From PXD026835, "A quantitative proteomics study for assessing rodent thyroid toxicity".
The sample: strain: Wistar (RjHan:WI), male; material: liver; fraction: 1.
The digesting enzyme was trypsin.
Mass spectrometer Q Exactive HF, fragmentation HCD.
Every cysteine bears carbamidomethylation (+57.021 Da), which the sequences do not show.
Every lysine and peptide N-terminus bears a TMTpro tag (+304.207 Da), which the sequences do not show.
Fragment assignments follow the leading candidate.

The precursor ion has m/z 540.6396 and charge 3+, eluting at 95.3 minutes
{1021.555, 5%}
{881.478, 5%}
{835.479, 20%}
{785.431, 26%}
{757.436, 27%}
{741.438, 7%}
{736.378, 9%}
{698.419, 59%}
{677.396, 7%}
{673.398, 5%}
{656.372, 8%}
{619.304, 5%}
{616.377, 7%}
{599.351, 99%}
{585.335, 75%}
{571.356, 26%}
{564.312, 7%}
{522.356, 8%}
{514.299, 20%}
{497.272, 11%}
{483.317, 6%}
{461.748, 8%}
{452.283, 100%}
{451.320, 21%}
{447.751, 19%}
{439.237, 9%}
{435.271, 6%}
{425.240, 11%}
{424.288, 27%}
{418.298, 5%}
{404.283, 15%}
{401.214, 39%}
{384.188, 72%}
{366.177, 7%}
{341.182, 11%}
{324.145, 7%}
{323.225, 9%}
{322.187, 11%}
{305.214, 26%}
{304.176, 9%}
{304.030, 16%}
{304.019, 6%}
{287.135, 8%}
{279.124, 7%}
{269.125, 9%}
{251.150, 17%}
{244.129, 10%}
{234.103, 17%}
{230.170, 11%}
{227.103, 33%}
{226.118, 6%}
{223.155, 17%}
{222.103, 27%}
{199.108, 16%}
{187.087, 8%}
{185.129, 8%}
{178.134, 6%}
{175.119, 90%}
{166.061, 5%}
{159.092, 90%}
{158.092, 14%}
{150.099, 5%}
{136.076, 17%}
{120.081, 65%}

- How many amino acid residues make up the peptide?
  The peptide is 10 residues long.

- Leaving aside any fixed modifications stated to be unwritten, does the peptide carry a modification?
  No modifications to list.

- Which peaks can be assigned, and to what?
  - y1+, 175.119
- y3+, 401.214
- y4+, 514.299
- y5+, 585.335
- y6+, 698.419
- y7+, 835.479
- y8+, 1021.555
- b1+, 452.283
- b2+, 599.351
- b3+, 785.431
- b4++, 461.748
- y1-NH3+, 158.092
- y2-NH3+, 287.135
- y3-NH3+, 384.188
- y4-NH3+, 497.272
- a1+, 424.288
- a2+, 571.356
- a3+, 757.436
- internal LA, 185.129
- internal PE-CO, 199.108
- internal HL-CO, 223.155
- internal PE, 227.103
- internal HL, 251.150
- internal HLA, 322.187
- internal WH, 324.145
- internal HLAL, 435.271
- immonium F, 120.081
- immonium W, 159.092
- intact tag, 305.214

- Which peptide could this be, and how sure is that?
  FFWHLALPER, confident, 99%